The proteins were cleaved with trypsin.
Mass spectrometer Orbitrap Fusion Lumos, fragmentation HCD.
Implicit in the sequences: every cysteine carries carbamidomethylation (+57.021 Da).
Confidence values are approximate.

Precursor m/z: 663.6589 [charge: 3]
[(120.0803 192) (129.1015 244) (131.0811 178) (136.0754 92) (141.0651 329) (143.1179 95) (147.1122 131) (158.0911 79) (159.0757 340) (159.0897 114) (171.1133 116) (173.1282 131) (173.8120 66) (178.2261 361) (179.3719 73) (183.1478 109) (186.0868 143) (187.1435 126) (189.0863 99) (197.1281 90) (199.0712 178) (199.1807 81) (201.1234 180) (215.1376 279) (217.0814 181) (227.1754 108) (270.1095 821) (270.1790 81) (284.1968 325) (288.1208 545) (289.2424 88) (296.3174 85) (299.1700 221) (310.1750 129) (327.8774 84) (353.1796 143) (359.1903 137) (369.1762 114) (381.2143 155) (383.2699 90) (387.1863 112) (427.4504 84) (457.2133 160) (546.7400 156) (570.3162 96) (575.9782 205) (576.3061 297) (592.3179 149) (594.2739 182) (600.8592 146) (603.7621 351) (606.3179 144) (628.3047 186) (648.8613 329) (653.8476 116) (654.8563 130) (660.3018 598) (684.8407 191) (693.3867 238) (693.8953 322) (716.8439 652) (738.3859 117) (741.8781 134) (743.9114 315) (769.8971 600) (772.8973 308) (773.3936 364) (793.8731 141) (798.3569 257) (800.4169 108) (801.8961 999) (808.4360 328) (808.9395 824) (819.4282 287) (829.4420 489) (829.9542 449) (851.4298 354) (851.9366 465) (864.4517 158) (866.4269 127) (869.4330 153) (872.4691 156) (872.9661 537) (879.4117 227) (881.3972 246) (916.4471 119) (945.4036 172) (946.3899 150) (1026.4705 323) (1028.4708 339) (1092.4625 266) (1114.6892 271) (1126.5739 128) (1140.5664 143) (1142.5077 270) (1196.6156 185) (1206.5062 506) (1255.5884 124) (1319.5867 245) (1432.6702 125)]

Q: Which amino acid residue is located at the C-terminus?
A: Residue: lysine (K).

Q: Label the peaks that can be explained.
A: imm F at 120.08, y_1-H2O at 129.10, a_2 at 131.08, imm Y at 136.08, b_2-H2O at 141.07, y_1 at 147.11, b_2 at 159.08, b_3-H2O at 270.11, int(GLL) at 284.20, b_3 at 288.12, y_2 at 310.18, a_4 at 359.19, b_4-H2O at 369.18, b_4 at 387.19, y_3 at 457.21, y_8(2+) at 546.74, y_4 at 594.27, y_9(2+) at 603.76, y_10-CH4SO(2+) at 628.30, y_10(2+) at 660.30, y_11-CH4SO(2+) at 684.84, y_11(2+) at 716.84, y_13-CH4SO(2+) at 769.90, y_12(2+) at 773.39, y_6 at 798.36, y_13(2+) at 801.90, y_14-CH4SO(2+) at 819.43, y_14(2+) at 851.43, y_14(2+) 13C at 851.94, y_7-CH4SO at 881.40, y_7 at 945.40, y_8-CH4SO at 1028.47, y_8 at 1092.46, y_9-CH4SO at 1142.51, y_9 at 1206.51, y_10-CH4SO at 1255.59, y_10 at 1319.59, y_11 at 1432.67

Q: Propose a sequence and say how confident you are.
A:
- ASEVGLLLNFM[+15.9949]GFHM[+15.9949]YK (99%)

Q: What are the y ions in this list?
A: y1, y2, y3, y4, y6, y7, y8, y9, y10, y11, y12, y13 and y14.

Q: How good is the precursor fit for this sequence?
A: Compared with the calculated m/z (663.6585), the error amounts to +0.6 ppm.

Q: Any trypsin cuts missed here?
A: It has none.

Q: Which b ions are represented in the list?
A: b2, b3 and b4.